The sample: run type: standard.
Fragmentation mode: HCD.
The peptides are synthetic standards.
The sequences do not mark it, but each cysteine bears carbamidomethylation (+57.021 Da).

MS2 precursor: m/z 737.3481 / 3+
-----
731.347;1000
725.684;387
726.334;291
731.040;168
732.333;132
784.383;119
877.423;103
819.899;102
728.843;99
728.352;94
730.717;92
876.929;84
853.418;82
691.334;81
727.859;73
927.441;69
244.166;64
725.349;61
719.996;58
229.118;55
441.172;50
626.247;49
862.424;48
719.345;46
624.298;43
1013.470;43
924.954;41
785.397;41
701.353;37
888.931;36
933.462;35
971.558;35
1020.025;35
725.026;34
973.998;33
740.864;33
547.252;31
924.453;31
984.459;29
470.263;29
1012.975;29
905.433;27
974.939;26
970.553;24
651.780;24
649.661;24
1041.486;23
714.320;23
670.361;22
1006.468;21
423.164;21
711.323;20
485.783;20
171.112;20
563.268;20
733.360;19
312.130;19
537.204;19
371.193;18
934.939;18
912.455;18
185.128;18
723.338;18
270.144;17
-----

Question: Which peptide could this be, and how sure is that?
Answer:
#1 QGGNTNASVTDEEEHGNILPK - 0.99

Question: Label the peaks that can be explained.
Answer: 244.166 = y2, 441.172 = b5-17, 626.247 = b7-17, 691.334 = y12^2+, 731.347 = prec-18^3+, 740.864 = y13^2+, 784.383 = y14^2+, 819.899 = y15^2+, 876.929 = y16^2+, 877.423 = y16^2+ 13C, 927.441 = y17^2+, 974.939 = b19-18^2+, 984.459 = y18^2+, 1012.975 = y19^2+, 1013.470 = y19^2+ 13C, 1041.486 = y20^2+

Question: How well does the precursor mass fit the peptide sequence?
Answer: The error is -1.0 ppm, given a calculated m/z of 737.3488.

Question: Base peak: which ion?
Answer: The m/z 731.347 peak is prec-18^3+, meaning the whole peptide after loss of water.

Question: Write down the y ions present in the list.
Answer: y2, y12, y13, y14, y15, y16, y17, y18, y19 and y20.

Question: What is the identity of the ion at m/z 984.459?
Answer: The ion y18^2+ gives the peak at m/z 984.459; it corresponds to the last 18 residues (NTNASVTDEEEHGNILPK), charge 2+.